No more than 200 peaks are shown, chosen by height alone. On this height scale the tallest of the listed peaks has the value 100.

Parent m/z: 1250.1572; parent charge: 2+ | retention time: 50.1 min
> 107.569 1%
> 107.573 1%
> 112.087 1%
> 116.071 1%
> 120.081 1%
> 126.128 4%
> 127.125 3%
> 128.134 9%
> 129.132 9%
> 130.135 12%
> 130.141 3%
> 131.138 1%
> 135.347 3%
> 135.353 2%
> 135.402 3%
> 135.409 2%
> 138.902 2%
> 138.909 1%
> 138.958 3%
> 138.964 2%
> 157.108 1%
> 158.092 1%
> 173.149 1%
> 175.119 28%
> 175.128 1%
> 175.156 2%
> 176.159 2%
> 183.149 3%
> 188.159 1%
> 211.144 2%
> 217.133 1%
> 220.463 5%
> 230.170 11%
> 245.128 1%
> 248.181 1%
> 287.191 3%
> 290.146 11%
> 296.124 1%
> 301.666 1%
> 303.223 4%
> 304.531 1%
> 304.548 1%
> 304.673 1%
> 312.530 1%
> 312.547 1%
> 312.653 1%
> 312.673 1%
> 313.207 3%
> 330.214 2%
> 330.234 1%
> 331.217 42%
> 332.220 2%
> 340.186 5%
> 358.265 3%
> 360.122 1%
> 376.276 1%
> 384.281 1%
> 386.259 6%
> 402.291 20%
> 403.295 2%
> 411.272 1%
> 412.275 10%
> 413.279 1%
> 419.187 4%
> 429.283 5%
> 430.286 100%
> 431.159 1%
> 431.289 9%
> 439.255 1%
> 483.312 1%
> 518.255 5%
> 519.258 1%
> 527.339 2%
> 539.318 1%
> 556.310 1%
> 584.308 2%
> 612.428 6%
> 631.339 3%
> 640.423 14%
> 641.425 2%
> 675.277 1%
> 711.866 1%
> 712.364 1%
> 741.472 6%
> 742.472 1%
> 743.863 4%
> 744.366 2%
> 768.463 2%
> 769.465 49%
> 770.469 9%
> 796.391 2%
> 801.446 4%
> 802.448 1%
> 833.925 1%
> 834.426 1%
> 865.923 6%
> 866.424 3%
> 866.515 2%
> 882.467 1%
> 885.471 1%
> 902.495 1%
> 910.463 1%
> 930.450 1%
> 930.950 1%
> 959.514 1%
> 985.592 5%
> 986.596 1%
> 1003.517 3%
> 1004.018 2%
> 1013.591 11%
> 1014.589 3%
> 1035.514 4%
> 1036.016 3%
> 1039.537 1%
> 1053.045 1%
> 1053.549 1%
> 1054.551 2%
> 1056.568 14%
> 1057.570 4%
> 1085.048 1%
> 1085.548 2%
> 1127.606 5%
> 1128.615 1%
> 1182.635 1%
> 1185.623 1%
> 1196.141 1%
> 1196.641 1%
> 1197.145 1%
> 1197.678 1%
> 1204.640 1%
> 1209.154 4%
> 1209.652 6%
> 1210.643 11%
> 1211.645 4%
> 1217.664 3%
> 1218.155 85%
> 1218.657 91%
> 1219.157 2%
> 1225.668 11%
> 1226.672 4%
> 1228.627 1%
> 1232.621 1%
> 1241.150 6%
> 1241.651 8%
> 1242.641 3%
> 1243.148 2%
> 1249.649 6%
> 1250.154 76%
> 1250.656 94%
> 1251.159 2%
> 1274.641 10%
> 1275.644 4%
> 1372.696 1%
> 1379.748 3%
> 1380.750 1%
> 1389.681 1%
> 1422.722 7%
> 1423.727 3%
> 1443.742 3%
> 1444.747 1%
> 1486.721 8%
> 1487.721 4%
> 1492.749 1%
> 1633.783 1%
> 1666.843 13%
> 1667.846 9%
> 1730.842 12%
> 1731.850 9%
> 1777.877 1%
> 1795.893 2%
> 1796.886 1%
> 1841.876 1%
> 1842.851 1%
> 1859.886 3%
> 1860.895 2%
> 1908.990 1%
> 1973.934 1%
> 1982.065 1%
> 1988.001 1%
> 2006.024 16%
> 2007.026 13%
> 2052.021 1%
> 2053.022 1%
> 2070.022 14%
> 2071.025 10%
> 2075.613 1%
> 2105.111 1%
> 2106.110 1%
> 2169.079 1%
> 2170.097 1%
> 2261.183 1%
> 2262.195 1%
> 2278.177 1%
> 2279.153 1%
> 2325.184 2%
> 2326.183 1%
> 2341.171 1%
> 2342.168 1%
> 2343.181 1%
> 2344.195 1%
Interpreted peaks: 175.119: y1 | 290.146: y2 | 419.187: y3 | 518.255: y4 | 631.339: y5 | 801.446: y7 | 902.495: y8 | 959.514: y9 | 1056.568: y10 | 1127.606: y11 | 1274.641: y12 | 1486.721: y14 | 743.863: y14(2+) | 1633.783: y15 | 1730.842: y16 | 865.923: y16(2+) | 1859.886: y17 | 930.450: y17(2+) | 2070.022: y19 | 1035.514: y19(2+) | 2169.079: y20 | 1085.048: y20(2+) | 331.217: b1 | 430.286: b2 | 527.339: b3 | 640.423: b4 | 769.465: b5 | 866.515: b6 | 1013.591: b7 | 1225.668: b9 | 1372.696: b10 | 1443.742: b11 | 1982.065: b17 | 2325.184: b20 | 157.108: y1-H2O | 158.092: y1-NH3 | 885.471: y8-NH3 | 1039.537: y10-NH3 | 1210.643: y12-CH4SO | 1422.722: y14-CH4SO | 711.866: y14-CH4SO(2+) | 1666.843: y16-CH4SO | 833.925: y16-CH4SO(2+) | 1795.893: y17-CH4SO | 1841.876: y17-H2O | 1842.851: y17-NH3 | 2006.024: y19-CH4SO | 2052.021: y19-H2O | 1003.517: y19-CH4SO(2+) | 1053.045: y20-CH4SO(2+) | 412.275: b2-H2O | 1379.748: b11-CH4SO | 2261.183: b20-CH4SO | 303.223: a1 | 402.291: a2 | 612.428: a4 | 741.472: a5 | 985.592: a7 | 1197.678: a9 | 1218.155: precursor-CH4SO(2+) | 1241.150: precursor-H2O(2+) | 1250.154: precursor(2+) | 183.149: internal-PI-CO | 211.144: internal-PI | 217.133: internal-PF-CO | 245.128: internal-PF | 340.186: internal-PIE | 360.122: internal-PDM(ox) | 431.159: internal-PDM(ox)A | 439.255: internal-VPIE | 539.318: internal-PGTGII | 584.308: internal-PIEPF | 675.277: internal-PFPDM(ox)A | 112.087: imm. R-NH3 | 120.081: imm. F | 230.170: tag ion | 126.128: tag reporter | 127.125: tag reporter | 128.134: tag reporter | 129.132: tag reporter | 130.135: tag reporter | 130.141: tag reporter | 131.138: tag reporter | 332.220: b1 13C | 403.295: a2 13C | 413.279: b2-H2O 13C | 431.289: b2 13C | 519.258: y4 13C | 641.425: b4 13C | 712.364: y14-CH4SO(2+) 13C | 742.472: a5 13C | 744.366: y14(2+) 13C | 770.469: b5 13C | 802.448: y7 13C | 834.426: y16-CH4SO(2+) 13C | 866.424: y16(2+) 13C | 930.950: y17(2+) 13C | 986.596: a7 13C | 1004.018: y19-CH4SO(2+) 13C | 1014.589: b7 13C | 1036.016: y19(2+) 13C | 1053.549: y20-CH4SO(2+) 13C | 1057.570: y10 13C | 1085.548: y20(2+) 13C | 1128.615: y11 13C | 1211.645: y12-CH4SO 13C | 1218.657: precursor-CH4SO(2+) 13C | 1219.157: precursor-CH4SO(2+) 13C2 | 1226.672: b9 13C | 1241.651: precursor-H2O(2+) 13C | 1250.656: precursor(2+) 13C | 1251.159: precursor(2+) 13C2 | 1275.644: y12 13C | 1380.750: b11-CH4SO 13C | 1423.727: y14-CH4SO 13C | 1444.747: b11 13C | 1487.721: y14 13C | 1667.846: y16-CH4SO 13C | 1731.850: y16 13C | 1796.886: y17-CH4SO 13C | 1860.895: y17 13C | 2007.026: y19-CH4SO 13C | 2053.022: y19-H2O 13C | 2071.025: y19 13C | 2170.097: y20 13C | 2262.195: b20-CH4SO 13C | 2326.183: b20 13C
Suggested sequence: (tmt)-TVPIEPFPDM(ox)APGTGIIVEDR, probability 0.99
Molecular formula: C109[13C]4H180N25[15N]O35S
Calculated monoisotopic mass: 2498.2930 Da
Precursor mass error: +2.8 ppm
Share of listed intensity explained: 89%
Cleavages seen: 18 of 20
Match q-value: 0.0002
Protein: Uncharacterized protein (DQK91_06460, A0A6P1ZJQ5)
Order taken from the database: P8-D9, G15-I16

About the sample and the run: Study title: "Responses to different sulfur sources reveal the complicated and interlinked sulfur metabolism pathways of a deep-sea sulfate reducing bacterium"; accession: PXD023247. organism=Oceanidesulfovibrio marinus. Experimental condition: run type: fraction series; strain: CS1; material: cells. Enzyme: trypsin. Precursors were fragmented using HCD; instrument: Q Exactive Plus.